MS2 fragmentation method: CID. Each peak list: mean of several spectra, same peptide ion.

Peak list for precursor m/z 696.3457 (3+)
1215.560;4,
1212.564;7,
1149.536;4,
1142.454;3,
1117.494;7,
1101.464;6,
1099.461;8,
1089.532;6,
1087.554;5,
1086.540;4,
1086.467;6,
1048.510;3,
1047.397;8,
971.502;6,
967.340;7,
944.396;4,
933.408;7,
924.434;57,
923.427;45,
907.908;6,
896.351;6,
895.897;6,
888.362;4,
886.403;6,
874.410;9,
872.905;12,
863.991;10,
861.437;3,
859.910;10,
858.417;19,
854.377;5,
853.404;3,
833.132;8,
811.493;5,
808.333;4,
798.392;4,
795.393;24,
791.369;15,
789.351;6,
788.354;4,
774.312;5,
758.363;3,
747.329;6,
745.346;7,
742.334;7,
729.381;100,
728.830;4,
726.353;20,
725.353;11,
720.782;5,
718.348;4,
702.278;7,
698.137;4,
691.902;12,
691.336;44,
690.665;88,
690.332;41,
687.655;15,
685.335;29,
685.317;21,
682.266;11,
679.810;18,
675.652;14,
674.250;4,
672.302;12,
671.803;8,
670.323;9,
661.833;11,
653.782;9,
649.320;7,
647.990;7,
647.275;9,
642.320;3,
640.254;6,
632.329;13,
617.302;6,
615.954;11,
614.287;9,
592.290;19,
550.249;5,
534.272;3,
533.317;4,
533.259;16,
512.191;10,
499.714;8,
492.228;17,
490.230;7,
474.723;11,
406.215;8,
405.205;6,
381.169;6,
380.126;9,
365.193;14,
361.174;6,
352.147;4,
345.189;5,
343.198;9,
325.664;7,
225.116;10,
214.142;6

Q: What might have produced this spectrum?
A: QITYMQHVDLEPVQTER
Reliability: 99%

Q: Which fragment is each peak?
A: 225.116 b2-NH3; 343.198 b3; 365.193 y6++; 405.205 y3; 492.228 b8-H2O++; 533.259 y4; 534.272 y4 M+1; 550.249 b9-NH3++; 615.954 y15+++; 632.329 y5; 661.833 y11++; 679.810 b11++; 690.332 prec-H2O+++; 690.665 prec-NH3+++; 729.381 y6; 747.329 b6-H2O; 791.369 y13++; 858.417 y7; 872.905 y14++; 923.427 y15++; 971.502 y8; 1086.540 y9; 1087.554 y9 M+1; 1099.461 b9-NH3; 1212.564 b10-NH3